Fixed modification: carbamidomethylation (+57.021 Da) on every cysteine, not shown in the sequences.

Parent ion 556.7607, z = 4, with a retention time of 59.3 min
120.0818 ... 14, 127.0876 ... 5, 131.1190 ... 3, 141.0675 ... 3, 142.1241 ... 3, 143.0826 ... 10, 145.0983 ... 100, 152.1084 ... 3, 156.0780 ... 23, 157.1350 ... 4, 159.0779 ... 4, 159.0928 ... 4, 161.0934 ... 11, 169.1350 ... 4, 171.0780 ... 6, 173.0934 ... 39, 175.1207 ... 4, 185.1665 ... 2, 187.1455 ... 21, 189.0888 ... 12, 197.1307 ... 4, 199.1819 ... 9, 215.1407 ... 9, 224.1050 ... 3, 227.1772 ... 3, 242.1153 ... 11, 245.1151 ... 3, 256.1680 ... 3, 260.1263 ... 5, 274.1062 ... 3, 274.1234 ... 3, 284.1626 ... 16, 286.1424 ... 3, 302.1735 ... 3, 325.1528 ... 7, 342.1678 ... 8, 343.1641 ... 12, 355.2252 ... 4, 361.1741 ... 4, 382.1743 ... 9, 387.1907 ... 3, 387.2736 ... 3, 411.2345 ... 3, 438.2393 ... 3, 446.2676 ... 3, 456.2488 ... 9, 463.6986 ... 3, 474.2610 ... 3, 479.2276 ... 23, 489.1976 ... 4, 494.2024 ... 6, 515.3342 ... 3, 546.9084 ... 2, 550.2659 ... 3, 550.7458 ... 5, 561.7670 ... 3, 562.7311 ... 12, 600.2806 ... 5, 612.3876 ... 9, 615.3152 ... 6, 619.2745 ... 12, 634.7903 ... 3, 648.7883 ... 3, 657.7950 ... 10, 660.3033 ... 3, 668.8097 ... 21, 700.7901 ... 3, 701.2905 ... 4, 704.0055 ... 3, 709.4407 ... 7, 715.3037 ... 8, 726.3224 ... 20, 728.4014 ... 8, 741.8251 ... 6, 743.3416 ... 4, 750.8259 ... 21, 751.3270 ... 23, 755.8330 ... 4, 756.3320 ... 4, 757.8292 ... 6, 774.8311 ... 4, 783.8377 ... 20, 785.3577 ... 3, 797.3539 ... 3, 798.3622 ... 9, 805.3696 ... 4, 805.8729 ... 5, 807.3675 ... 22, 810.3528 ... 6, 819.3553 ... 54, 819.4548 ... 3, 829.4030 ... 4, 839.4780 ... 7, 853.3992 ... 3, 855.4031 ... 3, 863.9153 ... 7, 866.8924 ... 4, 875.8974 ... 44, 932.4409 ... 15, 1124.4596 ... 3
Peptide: no reliable match

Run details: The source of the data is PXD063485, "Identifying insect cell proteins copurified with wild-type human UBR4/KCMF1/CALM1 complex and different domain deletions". Sample source (organism): Trichoplusia ni. Proteins were digested with trypsin. Spectra were acquired by HCD fragmentation; the instrument was Orbitrap Exploris 480.